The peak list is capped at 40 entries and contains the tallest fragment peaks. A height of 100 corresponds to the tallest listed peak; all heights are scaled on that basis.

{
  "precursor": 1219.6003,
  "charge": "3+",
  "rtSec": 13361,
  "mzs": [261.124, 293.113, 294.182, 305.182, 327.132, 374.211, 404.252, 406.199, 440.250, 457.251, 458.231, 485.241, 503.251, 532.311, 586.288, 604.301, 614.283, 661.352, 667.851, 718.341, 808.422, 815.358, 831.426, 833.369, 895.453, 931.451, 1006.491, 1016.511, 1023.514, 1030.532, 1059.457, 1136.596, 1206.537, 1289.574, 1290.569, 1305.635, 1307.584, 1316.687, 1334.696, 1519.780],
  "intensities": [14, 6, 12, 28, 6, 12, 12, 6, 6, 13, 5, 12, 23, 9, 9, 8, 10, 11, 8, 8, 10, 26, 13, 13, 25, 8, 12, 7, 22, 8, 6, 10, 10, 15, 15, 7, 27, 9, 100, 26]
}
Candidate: EPLYENSPEFTPYLETNLGQPTIQSFEQVGTK - 90%
Protein match: Tissue factor (F3, P13726)
Protein positions: 123-154
Species: Homo sapiens
Measured neutral mass: 3655.779 Da
Stretches of unproven order: E1-Y4, E5-S7, P8-E9, P12-L18, G19-Q20, P21-T22, G30-K32
Identified fragments: 261.124 [int. PY] | 293.113 [int. YE] | 305.182 [y3] | 374.211 [int. PLY] | 404.252 [y4] | 406.199 [int. LYE] | 440.250 [int. QPTI] | 485.241 [b4-H2O] | 503.251 [b4] | 532.311 [y5] | 604.301 [int. PYLET] | 614.283 [b5-H2O] | 661.352 [y6] | 667.851 [y12^2] | 718.341 [int. PYLETN] | 808.422 [y7] | 815.358 [b7-H2O] | 833.369 [b7] | 895.453 [y8] | 1006.491 [y9-NH3] | 1023.514 [y9] | 1059.457 [b9] | 1136.596 [y10] | 1206.537 [b10] | 1289.574 [b11-H2O] | 1290.569 [b11-H2O M+1] | 1307.584 [b11] | 1316.687 [y12-H2O] | 1334.696 [y12] | 1519.780 [y14]

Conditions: The material is from Homo sapiens. The experiment used HCD for fragmentation.